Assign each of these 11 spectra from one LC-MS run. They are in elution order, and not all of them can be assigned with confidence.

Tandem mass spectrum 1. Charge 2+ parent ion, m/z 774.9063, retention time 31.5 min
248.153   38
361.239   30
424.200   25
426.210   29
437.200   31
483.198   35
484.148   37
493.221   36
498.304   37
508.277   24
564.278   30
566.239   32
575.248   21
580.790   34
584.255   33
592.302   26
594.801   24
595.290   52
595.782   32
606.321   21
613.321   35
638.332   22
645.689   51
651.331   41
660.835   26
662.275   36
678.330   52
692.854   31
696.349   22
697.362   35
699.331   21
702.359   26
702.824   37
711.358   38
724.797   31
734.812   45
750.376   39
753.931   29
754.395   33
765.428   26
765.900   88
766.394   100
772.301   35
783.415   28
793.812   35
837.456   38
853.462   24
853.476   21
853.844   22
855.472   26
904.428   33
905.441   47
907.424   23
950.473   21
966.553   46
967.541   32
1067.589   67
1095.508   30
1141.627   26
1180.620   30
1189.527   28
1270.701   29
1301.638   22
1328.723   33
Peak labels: y3+ at 361.239 | y4+ at 498.304 | y7+ at 853.462 | y8+ at 966.553 | y9+ at 1067.589 | b6+ at 696.349 | b10++ at 594.801 | b11+ at 1301.638 | b11++ at 651.331 | y12-NH3++ at 702.359 | b5-NH3+ at 566.239 | b6-H2O+ at 678.330 | b7-NH3+ at 750.376 | b12-H2O++ at 692.854 | parent-H2O++ at 765.900 | parent-NH3++ at 766.394
Candidates, best first:
1. QIE[-18.0106]ETLAHFHLTK, probability 0.45
2. QIEE[-18.0106]TLAHFHLTK, probability 0.45
3. something unlisted, probability 0.10
The fragments leave the site open.

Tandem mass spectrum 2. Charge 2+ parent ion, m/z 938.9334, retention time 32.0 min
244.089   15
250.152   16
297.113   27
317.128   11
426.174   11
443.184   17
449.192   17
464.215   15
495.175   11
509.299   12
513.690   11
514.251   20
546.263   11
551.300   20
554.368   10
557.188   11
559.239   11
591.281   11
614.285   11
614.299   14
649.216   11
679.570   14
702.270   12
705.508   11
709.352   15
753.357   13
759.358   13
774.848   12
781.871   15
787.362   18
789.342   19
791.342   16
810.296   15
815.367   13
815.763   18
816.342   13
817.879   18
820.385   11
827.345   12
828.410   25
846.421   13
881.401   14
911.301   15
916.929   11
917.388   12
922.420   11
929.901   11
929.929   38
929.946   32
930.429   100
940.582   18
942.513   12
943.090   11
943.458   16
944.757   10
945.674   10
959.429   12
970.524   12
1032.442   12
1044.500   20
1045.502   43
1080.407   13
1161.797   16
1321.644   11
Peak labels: y5+ at 614.299 | y7+ at 828.410 | y9+ at 1044.500 | y13++ at 753.357 | y14++ at 781.871 | b2+ at 244.089 | b5+ at 443.184 | y6-H2O+ at 709.352 | y9-NH3++ at 514.251 | b3-H2O+ at 297.113 | b7-H2O+ at 702.270 | b8-H2O+ at 815.367 | b8-NH3+ at 816.342 | b10-NH3+ at 1032.442 | parent-H2O++ at 929.946 | parent-NH3++ at 930.429
Candidates, best first:
1. ENAGANYLSETLTSHNR, probability 0.80
2. something unlisted, probability 0.20

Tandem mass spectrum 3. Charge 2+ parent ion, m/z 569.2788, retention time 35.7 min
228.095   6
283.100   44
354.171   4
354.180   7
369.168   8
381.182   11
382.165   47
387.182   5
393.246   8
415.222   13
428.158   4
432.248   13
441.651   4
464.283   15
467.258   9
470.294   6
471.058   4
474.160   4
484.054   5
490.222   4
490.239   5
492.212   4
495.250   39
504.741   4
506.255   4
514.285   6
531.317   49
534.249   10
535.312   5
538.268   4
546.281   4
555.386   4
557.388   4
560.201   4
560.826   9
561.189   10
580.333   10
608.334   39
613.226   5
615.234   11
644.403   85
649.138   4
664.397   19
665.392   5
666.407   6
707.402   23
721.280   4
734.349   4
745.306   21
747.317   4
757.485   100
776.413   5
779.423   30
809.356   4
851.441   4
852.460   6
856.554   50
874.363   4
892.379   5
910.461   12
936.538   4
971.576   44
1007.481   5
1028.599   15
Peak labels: y3+ at 393.246 | y4+ at 464.283 | y6+ at 664.397 | y7+ at 779.423 | y8+ at 910.461 | y9++ at 490.239 | b3+ at 228.095 | b5+ at 474.160 | b6+ at 561.189 | b8+ at 745.306 | b9+ at 892.379 | b9-H2O+ at 874.363
Candidates, best first:
1. SAS[-18.0106]MDSLAFVK, probability 0.25
2. S[-18.0106]ASMDSLAFVK, probability 0.15
3. something unlisted, probability 0.60
The fragments leave the site open.

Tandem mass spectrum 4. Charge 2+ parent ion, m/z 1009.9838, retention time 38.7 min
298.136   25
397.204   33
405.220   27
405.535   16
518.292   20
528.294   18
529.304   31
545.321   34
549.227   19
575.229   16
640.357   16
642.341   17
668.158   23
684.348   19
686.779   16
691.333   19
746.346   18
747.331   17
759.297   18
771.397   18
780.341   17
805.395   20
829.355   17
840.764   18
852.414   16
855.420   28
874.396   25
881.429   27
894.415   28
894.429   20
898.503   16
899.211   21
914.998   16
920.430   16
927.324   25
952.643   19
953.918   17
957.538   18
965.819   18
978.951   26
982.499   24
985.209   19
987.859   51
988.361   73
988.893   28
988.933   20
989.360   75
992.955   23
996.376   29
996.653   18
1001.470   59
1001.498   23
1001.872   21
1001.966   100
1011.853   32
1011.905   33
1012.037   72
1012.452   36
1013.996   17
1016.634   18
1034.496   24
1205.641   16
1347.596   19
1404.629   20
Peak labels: y13++ at 746.346 | y15++ at 852.414 | b5+ at 528.294 | y16-NH3++ at 894.429 | b3-H2O+ at 298.136 | b4-H2O+ at 397.204 | parent-NH3++ at 1001.470 | parent-NH3++ M+1 at 1001.966
Candidates, best first:
1. DVTVLQNTDGKNTDAWAK[+43.0058], probability 0.30
2. something unlisted, probability 0.70

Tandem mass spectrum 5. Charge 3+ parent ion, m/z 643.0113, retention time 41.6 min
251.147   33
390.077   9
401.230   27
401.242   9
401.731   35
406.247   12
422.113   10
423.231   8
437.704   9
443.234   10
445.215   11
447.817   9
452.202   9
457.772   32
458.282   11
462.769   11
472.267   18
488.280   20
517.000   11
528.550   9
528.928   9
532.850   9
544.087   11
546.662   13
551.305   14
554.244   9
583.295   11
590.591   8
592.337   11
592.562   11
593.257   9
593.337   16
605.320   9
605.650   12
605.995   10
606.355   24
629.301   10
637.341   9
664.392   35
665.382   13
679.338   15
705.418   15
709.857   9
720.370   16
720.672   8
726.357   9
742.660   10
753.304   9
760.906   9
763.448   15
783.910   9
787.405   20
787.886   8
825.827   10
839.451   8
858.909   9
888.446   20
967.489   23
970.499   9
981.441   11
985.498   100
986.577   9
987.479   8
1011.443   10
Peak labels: y4+ at 488.280 | y7+ at 787.405 | y8+ at 888.446 | y9+ at 985.498 | y11++ at 583.295 | y17+++ at 605.320 | b2+ at 251.147 | b5+ at 606.355 | b6+ at 705.418 | b14++ at 720.370 | y9-H2O+ at 967.489 | parent-NH3+++ at 637.341 | y17+++ M+1 at 605.650
Candidates, best first:
1. LHIIEVGT[-18.0106]PPTGNQPFPK, probability 0.40
2. something unlisted, probability 0.60

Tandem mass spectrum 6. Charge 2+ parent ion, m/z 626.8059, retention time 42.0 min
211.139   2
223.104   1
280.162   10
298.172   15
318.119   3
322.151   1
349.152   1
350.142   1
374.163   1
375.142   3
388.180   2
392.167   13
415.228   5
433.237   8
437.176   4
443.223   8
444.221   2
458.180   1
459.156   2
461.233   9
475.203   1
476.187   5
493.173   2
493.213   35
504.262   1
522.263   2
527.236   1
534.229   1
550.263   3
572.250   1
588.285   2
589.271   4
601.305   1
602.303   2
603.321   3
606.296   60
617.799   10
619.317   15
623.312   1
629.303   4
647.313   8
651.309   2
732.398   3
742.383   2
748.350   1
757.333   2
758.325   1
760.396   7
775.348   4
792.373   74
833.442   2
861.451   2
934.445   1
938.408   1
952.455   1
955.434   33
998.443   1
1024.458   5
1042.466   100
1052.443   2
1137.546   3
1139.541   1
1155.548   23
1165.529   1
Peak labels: y3+ at 392.167 | y4+ at 493.213 | y5+ at 606.296 | y6+ at 792.373 | y7+ at 955.434 | y8+ at 1042.466 | y9+ at 1155.548 | b2+ at 211.139 | b3+ at 298.172 | b4+ at 461.233 | b5+ at 647.313 | b6+ at 760.396 | y2-NH3+ at 318.119 | y3-NH3+ at 375.142 | y4-H2O+ at 475.203 | y4-NH3+ at 476.187 | y5-H2O+ at 588.285 | y5-NH3+ at 589.271 | y6-NH3+ at 775.348 | y6-NH3++ at 388.180 | y7-NH3+ at 938.408 | y8-H2O+ at 1024.458 | y9-H2O+ at 1137.546 | b3-H2O+ at 280.162 | b4-H2O+ at 443.223 | b5-H2O+ at 629.303 | b6-H2O+ at 742.383 | a4+ at 433.237 | a5+ at 619.317 | a6+ at 732.398 | parent-H2O++ at 617.799 | int. SYW at 437.176 | int. LSYW at 550.263
Candidates, best first:
1. PLSYWLTGC[+57.0215]R, probability 0.99

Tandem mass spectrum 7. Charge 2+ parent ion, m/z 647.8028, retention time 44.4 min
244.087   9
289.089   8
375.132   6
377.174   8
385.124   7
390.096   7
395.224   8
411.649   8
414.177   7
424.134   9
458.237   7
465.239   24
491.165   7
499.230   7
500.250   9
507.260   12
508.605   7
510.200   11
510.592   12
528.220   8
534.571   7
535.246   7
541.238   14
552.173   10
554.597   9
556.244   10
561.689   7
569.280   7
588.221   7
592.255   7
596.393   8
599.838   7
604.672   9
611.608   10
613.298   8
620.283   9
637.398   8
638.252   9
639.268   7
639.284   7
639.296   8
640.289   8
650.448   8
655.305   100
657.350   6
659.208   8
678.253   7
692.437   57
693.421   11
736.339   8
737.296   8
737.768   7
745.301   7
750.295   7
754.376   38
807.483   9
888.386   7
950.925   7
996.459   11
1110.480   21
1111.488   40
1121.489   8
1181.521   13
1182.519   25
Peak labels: y3+ at 395.224 | y5+ at 655.305 | y6+ at 754.376 | y9+ at 1110.480 | y10+ at 1181.521 | b5+ at 541.238 | parent-NH3++ at 639.296
Candidates, best first:
1. LAD[-18.0106]QMVMEFTK, probability 0.85
2. something unlisted, probability 0.15

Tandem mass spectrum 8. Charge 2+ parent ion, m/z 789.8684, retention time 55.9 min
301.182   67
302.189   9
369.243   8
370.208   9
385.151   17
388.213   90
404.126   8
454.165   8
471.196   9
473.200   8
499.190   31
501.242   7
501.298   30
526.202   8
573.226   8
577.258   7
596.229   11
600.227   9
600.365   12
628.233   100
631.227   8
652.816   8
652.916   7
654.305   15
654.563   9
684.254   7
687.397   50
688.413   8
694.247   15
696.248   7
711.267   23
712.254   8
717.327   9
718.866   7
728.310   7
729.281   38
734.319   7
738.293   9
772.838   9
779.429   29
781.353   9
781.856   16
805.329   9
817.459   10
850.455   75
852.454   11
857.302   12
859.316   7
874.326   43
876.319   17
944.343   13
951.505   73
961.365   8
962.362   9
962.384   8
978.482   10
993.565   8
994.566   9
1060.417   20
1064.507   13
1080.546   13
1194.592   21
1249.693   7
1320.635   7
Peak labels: y3+ at 301.182 | y4+ at 388.213 | y5+ at 501.298 | y6+ at 600.365 | y7+ at 687.397 | y8+ at 850.455 | y9+ at 951.505 | y10+ at 1080.546 | y11+ at 1194.592 | b3+ at 385.151 | b4+ at 499.190 | b5+ at 628.233 | b6+ at 729.281 | y4-H2O+ at 370.208 | y12-H2O++ at 652.816 | b6-H2O+ at 711.267 | b6-NH3+ at 712.254 | b7-H2O+ at 874.326 | b8-H2O+ at 961.365 | a4+ at 471.196 | parent-NH3++ at 781.353
Candidates, best first:
1. C[+39.9949]LQNETYSVLSPGK, probability 0.70
2. something unlisted, probability 0.30

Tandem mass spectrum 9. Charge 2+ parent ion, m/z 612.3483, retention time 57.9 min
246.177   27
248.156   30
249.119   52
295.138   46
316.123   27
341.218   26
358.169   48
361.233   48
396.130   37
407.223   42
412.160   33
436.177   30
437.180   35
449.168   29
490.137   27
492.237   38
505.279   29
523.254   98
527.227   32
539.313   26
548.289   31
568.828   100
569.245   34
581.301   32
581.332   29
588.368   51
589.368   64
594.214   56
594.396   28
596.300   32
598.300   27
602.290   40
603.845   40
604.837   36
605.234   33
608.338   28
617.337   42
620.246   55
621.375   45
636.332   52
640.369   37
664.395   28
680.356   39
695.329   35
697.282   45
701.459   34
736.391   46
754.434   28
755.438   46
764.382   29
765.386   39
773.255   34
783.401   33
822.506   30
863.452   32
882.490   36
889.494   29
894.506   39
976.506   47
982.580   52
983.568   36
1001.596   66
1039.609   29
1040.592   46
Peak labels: y2+ at 248.156 | y5+ at 588.368 | y6+ at 701.459 | y9+ at 982.580 | y10+ at 1039.609 | y11++ at 568.828 | b6+ at 523.254 | b7+ at 636.332 | b8+ at 764.382 | b9+ at 863.452 | y8-NH3+ at 894.506 | b4-H2O+ at 295.138 | a7+ at 608.338 | a8+ at 736.391 | parent-NH3++ at 603.845 | int. LQV at 341.218
Candidates, best first:
1. SPGAD[-18.0106]LLQVLTK, probability 0.85
2. something unlisted, probability 0.15

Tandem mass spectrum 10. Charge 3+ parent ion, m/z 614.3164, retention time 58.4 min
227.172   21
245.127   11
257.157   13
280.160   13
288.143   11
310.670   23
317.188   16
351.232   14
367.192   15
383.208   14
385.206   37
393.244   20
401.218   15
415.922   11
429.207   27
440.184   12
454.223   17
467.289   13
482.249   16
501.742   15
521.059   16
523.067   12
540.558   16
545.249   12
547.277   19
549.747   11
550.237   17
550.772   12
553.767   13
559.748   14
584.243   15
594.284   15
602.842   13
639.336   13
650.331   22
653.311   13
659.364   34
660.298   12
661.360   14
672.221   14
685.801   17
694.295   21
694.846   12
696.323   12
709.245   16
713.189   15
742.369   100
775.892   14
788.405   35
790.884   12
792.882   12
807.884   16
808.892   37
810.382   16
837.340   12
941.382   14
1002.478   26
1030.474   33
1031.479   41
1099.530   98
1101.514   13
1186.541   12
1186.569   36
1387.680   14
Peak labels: y6+ at 659.364 | y7+ at 788.405 | y9+ at 1002.478 | y9++ at 501.742 | y10+ at 1099.530 | y11+ at 1186.569 | y12++ at 650.331 | y14++ at 742.369 | y15++ at 807.884 | b2+ at 227.172 | int. PSLS at 385.206
Candidates, best first:
1. ILMPSLSPT[-18.0106]MEEGNIVK, probability 0.85
2. something unlisted, probability 0.15

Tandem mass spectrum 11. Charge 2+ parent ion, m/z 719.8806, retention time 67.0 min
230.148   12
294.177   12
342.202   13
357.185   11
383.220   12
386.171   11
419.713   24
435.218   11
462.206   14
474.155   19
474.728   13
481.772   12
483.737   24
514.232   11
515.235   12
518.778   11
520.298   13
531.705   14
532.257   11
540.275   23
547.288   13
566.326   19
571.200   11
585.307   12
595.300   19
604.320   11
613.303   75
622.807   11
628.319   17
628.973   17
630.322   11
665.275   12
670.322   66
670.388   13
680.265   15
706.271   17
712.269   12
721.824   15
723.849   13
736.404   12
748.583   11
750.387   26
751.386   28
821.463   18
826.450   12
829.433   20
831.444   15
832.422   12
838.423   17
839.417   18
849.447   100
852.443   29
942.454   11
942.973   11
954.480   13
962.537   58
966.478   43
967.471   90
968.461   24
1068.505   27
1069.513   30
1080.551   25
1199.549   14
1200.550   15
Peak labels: y8+ at 826.450 | b3+ at 386.171 | b5+ at 514.232 | b6+ at 613.303 | b7+ at 670.322 | b9+ at 838.423 | b9++ at 419.713 | b10+ at 966.478 | b10++ at 483.737 | b11++ at 540.275 | y3-H2O+ at 342.202 | b6-H2O+ at 595.300 | b10-H2O++ at 474.728 | a6+ at 585.307
Candidates, best first:
1. THFAGVGPAQLLDL, probability 0.75
2. something unlisted, probability 0.25

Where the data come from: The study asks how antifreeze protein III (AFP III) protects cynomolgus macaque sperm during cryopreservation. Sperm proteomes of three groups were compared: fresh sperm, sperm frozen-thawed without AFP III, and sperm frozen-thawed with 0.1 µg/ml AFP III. Sample details: organism: Macaca fascicularis; material: sperm. Enzyme: trypsin. The spectra were recorded on timsTOF Pro.